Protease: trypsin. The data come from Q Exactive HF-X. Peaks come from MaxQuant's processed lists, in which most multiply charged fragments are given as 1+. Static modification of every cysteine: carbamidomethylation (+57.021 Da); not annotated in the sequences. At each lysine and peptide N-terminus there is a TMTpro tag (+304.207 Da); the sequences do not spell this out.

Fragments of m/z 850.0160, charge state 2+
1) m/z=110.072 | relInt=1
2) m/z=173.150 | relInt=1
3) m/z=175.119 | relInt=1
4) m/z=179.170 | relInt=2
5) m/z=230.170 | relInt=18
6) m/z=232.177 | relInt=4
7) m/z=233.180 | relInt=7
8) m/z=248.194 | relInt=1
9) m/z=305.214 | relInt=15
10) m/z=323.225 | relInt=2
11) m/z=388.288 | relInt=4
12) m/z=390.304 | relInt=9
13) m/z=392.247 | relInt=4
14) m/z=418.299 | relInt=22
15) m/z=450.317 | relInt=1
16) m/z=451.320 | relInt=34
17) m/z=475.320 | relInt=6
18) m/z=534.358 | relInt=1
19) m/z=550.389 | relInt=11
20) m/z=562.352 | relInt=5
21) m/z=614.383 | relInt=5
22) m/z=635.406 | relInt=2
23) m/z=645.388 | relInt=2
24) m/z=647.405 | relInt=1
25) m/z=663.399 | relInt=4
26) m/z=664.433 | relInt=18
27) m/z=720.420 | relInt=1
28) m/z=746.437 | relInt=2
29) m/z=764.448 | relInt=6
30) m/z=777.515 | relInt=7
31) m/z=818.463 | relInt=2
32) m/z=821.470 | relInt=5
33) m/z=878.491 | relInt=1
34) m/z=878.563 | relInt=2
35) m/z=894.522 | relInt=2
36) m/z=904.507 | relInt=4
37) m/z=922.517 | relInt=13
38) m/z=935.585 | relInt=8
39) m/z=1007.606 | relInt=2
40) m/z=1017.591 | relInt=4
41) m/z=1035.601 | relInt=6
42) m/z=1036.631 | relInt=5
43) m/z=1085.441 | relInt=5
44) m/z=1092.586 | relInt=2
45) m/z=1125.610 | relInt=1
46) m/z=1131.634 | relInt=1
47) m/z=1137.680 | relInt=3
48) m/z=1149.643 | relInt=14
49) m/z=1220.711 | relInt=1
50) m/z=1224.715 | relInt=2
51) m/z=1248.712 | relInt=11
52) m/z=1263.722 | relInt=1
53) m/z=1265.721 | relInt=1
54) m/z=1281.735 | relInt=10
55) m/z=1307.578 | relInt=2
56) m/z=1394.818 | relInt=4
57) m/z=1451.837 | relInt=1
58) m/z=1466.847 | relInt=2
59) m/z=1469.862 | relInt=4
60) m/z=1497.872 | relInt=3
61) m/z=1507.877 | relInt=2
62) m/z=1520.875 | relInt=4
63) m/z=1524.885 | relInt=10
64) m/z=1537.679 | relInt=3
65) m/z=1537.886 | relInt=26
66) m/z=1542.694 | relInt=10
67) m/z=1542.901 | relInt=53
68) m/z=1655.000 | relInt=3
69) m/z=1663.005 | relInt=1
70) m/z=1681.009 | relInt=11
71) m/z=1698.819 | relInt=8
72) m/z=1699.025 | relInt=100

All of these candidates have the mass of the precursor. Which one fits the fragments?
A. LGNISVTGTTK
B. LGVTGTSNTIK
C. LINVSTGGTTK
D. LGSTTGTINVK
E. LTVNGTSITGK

LGSTTGTINVK, option D.

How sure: firm
Peak labels:
- whole tag, 305.214
- a1, 390.304
- b1, 418.299
- y1, 451.320
- b2, 475.320
- a3, 534.358
- y2, 550.389
- b3, 562.352
- a4, 635.406
- b4-H2O, 645.388
- y3-NH3, 647.405
- b4, 663.399
- y3, 664.433
- b5-H2O, 746.437
- b5, 764.448
- y4, 777.515
- b6, 821.470
- y5, 878.563
- a7, 894.522
- b7-H2O, 904.507
- b7, 922.517
- y6, 935.585
- a8, 1007.606
- b8-H2O, 1017.591
- b8, 1035.601
- y7, 1036.631
- b9-H2O, 1131.634
- y8, 1137.680
- b9, 1149.643
- a10, 1220.711
- y9, 1224.715
- b10, 1248.712
- y10-H2O, 1263.722
- y10, 1281.735
- p, 1699.025